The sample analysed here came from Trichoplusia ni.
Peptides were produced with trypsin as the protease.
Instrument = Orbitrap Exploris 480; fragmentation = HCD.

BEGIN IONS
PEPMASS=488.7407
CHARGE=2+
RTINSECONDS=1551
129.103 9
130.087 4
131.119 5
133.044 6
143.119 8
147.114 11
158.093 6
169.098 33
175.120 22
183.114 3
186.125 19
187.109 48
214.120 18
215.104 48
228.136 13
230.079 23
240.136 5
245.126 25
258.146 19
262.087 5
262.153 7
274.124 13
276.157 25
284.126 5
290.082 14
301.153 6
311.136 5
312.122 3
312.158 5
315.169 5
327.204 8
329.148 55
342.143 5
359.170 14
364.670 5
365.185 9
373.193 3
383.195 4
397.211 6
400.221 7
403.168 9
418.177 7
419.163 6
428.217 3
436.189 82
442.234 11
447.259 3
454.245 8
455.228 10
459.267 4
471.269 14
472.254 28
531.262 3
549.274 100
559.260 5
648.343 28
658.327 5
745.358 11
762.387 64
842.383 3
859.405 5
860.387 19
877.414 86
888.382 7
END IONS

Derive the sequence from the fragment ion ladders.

The precursor at m/z 488.7407 with charge 2+ has a neutral mass of 975.467 Da.

Start at 19.018 (water plus a proton) and follow the y series from the C-terminus:
y1 147.114: +128.096 = K
y2 276.157: +129.043 = E
y3 436.189: +160.032 = C(+57.02)
y4 549.274: +113.085 = L/I
y5 648.343: +99.069 = V
y6 762.387: +114.044 = N
y7 877.414: +115.027 = D
Between the last y ion and the whole peptide (MH+): 99.06 = V

From the N-terminus, the b series, with one proton (1.007) as its origin:
b2 215.104: +214.097 = possibly D + V (order not shown)
b3 329.148: +114.044 = N
b4 428.217: +99.069 = V

Assigned peptide VDNVLC(+57.02)EK, theoretical mass 975.470 Da. These steps cannot tell L from I.

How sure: 99%
Peaks accounted for: y1-H2O at 129.103; y1-NH3 at 130.087; C(cam) immonium at 133.044; y1 at 147.114; internal NV-CO at 186.125; a2 at 187.109; internal NV at 214.120; b2 at 215.104; internal DN at 230.079; y2-H2O at 258.146; internal C(+57.02)E-CO at 262.087; internal LC(+57.02) at 274.124; y2 at 276.157; internal C(+57.02)E at 290.082; a3 at 301.153; b3-H2O at 311.136; b3-NH3 at 312.122; internal NVL at 327.204; b3 at 329.148; internal VLC(+57.02) at 373.193; a4 at 400.221; internal LC(+57.02)E at 403.168; y3-H2O at 418.177; y3-NH3 at 419.163; b4 at 428.217; y3 at 436.189; internal DNVL at 442.234; y4-H2O at 531.262; y4 at 549.274; y5 at 648.343; y6-NH3 at 745.358; y6 at 762.387; y7-H2O at 859.405; y7-NH3 at 860.387; y7 at 877.414